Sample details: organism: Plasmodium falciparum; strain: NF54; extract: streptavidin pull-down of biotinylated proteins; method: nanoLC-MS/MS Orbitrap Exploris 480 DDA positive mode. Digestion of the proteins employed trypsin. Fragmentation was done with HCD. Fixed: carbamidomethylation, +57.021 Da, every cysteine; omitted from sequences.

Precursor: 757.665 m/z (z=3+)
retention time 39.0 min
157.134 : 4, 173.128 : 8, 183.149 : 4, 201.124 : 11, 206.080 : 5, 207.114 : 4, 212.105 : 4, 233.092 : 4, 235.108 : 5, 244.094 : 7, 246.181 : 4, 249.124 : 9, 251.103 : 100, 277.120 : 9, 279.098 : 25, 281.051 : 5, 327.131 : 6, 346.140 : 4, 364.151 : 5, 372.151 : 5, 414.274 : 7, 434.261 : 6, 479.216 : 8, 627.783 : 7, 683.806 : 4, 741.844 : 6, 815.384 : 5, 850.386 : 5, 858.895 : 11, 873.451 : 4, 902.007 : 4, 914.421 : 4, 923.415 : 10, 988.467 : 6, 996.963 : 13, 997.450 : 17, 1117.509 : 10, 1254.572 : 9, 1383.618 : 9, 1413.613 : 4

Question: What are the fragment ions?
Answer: {"173.128": "internal TV-CO", "201.124": "internal TV", "207.114": "internal SF-CO", "235.108": "internal SF", "246.181": "y2", "249.124": "internal FE-CO", "251.103": "a2", "277.120": "internal FE", "279.098": "b2", "346.140": "internal FES-H2O", "364.151": "internal FES", "434.261": "y4", "627.783": "y10^2", "683.806": "y11-NH3^2", "741.844": "y12^2", "815.384": "y13^2", "850.386": "y14-NH3^2", "858.895": "y14^2", "873.451": "y7", "914.421": "y15-H2O^2", "923.415": "y15^2", "988.467": "y8", "996.963": "y16^2", "1117.509": "y9", "1254.572": "y10", "1383.618": "y11"}

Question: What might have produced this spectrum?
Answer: DYFESFVEHEDEYFSTVK
How sure: 99%
Alternative assignments: none